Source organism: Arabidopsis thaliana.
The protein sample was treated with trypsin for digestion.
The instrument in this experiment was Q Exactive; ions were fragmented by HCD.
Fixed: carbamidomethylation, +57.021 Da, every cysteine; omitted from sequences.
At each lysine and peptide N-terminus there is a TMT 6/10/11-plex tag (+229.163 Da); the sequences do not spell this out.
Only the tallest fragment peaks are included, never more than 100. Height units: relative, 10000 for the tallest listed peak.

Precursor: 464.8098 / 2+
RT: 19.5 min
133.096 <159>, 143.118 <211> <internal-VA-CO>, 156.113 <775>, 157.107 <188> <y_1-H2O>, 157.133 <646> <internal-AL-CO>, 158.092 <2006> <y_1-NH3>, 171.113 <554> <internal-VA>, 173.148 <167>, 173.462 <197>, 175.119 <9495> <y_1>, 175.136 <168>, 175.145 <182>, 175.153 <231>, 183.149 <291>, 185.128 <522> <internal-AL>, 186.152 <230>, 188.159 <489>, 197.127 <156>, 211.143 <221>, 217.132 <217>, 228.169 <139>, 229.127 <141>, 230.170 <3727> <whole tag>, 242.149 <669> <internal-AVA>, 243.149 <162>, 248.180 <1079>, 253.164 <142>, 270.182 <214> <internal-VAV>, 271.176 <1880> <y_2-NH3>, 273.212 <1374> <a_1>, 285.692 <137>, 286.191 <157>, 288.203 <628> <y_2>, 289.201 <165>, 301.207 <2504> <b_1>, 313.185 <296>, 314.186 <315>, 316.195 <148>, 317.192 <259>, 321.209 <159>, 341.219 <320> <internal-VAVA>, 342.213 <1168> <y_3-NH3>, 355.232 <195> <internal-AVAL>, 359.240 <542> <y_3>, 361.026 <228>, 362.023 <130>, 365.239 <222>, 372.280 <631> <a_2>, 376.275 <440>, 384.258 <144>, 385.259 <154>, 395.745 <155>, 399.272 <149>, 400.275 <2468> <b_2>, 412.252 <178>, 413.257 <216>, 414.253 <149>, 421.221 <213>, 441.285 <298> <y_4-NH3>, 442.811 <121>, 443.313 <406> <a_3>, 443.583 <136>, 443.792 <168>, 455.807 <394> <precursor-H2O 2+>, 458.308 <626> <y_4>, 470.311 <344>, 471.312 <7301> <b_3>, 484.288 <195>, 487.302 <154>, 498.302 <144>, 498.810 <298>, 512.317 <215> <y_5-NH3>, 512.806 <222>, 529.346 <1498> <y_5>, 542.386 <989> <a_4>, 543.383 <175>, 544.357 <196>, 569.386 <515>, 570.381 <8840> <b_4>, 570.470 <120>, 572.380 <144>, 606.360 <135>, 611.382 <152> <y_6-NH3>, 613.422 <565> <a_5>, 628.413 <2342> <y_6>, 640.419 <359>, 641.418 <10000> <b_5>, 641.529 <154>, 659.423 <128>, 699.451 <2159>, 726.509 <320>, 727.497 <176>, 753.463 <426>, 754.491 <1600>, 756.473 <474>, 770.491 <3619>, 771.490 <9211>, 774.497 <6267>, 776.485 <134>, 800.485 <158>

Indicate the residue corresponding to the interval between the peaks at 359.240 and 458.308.
That is a gap of 99.068, so it matches valine (V) (residue mass 99.068).

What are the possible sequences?
#1 AVAVALR, very high

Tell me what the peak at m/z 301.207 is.
m/z: 301.207 | Ion: b_1 | Description: the first residue (A), charge 1+